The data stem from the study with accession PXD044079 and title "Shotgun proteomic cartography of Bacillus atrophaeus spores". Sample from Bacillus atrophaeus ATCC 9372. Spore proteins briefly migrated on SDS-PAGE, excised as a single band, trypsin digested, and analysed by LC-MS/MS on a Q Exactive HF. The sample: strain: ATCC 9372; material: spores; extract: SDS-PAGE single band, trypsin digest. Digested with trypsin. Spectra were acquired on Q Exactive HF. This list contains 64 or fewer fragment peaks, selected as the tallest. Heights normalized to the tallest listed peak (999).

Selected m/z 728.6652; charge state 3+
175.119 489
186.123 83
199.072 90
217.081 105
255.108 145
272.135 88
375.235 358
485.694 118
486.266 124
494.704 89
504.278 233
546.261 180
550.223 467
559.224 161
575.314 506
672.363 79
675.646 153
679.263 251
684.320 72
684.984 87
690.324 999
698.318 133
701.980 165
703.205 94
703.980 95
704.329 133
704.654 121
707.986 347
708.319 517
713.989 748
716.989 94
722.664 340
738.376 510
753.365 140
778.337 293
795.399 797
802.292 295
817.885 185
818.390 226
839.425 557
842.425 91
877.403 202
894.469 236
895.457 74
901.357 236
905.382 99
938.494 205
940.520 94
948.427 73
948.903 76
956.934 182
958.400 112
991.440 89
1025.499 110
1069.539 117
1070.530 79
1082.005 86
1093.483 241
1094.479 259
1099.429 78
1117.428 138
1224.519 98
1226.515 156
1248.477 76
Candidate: DRYDEVVSEMVTYAESLR and a sodium ion in place of a proton (+21.982 Da), position not fixed by the fragments (0.90)
Source protein: Aldehyde dehydrogenase (BATR1942_08325, A0ABM5LXD2); Protein's organism: Bacillus atrophaeus; Neutral mass: 2182.974 Da
Peak annotations: 175.119 (y1), 199.072 (internal ES-H2O), 217.081 (internal ES), 255.108 (b2-NH3), 272.135 (b2), 375.235 (y3), 486.266 (y4-H2O), 504.278 (y4), 550.223 (b4), 575.314 (y5), 679.263 (b5), 690.324 (y17+++), 722.664 (precursor-H2O+++), 738.376 (y6), 753.365 (y13++), 778.337 (b6), 817.885 (y14++), 818.390 (y14++ isotope), 839.425 (y7), 877.403 (b7), 905.382 (b15++), 938.494 (y8), 948.427 (y16-NH3++), 948.903 (b16++), 956.934 (y16++), 1069.539 (y9)